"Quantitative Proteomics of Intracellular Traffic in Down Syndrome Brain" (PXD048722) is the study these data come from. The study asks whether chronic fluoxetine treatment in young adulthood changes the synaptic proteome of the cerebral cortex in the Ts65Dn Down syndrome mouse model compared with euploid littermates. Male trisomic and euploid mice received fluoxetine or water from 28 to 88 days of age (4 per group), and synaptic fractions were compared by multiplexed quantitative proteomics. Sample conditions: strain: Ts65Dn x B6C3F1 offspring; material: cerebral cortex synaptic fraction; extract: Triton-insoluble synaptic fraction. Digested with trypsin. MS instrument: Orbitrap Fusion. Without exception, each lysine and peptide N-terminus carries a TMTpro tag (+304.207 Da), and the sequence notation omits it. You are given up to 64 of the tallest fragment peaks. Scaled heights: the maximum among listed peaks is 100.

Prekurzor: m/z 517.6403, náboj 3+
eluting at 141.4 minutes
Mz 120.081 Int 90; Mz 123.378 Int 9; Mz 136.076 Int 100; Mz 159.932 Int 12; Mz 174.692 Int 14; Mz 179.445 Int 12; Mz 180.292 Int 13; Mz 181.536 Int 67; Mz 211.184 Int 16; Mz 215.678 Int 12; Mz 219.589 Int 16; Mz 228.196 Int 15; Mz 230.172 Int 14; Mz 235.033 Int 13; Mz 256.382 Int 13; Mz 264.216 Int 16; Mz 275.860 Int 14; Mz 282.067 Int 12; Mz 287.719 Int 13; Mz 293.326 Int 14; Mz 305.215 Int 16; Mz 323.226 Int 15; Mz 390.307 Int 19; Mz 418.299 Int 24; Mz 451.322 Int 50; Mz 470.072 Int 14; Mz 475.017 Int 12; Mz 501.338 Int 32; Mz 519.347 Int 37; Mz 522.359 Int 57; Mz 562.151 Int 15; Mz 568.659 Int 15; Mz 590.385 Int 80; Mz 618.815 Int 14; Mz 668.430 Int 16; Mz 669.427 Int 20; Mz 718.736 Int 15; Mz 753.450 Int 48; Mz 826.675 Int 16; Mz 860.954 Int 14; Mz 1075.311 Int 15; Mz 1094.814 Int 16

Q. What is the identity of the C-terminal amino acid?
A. Lysine (K).

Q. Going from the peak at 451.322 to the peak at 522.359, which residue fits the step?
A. The distance between the peaks is 71.037, which fits the residue mass of alanine (A), 71.037.

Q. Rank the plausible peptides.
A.
  LTAYEFAK	0.99

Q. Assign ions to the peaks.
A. y1+ 451.32, y2+ 522.36, y3+ 669.43, b1+ 418.30, b2+ 519.35, b3+ 590.39, b4+ 753.45, b2-H2O+ 501.34, a1+ 390.31, Imm-F 120.08, Imm-Y 136.08, whole tag 305.22

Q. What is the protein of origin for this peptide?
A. 17-beta-hydroxysteroid dehydrogenase 13 (Hsd17b13, Q8VCR2), residues 51 to 58; number of other genes with the same peptide: 1.

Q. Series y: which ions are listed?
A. y1, y2 and y3.

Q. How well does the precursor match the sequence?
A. The theoretical m/z is 517.6407, which gives an error of -0.7 ppm.

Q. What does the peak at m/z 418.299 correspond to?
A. The ion at m/z 418.299 is b1+, corresponding to the first residue (L), charge 1+.